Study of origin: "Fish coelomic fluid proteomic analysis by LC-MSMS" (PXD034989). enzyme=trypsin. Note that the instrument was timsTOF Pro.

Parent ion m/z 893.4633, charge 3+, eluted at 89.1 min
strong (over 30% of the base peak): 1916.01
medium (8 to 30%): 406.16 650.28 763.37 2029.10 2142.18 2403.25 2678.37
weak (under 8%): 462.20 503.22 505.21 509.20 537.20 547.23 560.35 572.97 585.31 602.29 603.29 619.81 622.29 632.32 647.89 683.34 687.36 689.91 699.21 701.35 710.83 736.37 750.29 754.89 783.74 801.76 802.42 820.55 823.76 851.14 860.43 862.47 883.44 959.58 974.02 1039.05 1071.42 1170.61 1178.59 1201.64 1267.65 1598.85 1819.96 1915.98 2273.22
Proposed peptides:
- FEEMILPPEPKPVEELVVPDWGK, good, 90%
Theoretical neutral mass: 2677.3713 Da
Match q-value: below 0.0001
Protein: Alpha-2-macroglobulin isoform X1 (LOC106597686, A0ABM3FAW5)
Order not shown by the fragments: F1-E2, P7-E15, L16-V17, P19-K23
Identified fragments:
  406.16 b3
  503.22 internal EEMI
  509.20 a4
  537.20 b4
  602.29 y5
  622.29 a5
  650.28 b5
  683.34 y6-18
  701.35 y6
  763.37 b6
  883.44 b15^2+
  1039.05 b18^2+
  1201.64 y21^2+
  1916.01 y17
  2029.10 y18
  2142.18 y19
  2273.22 y20
  2678.37 precursor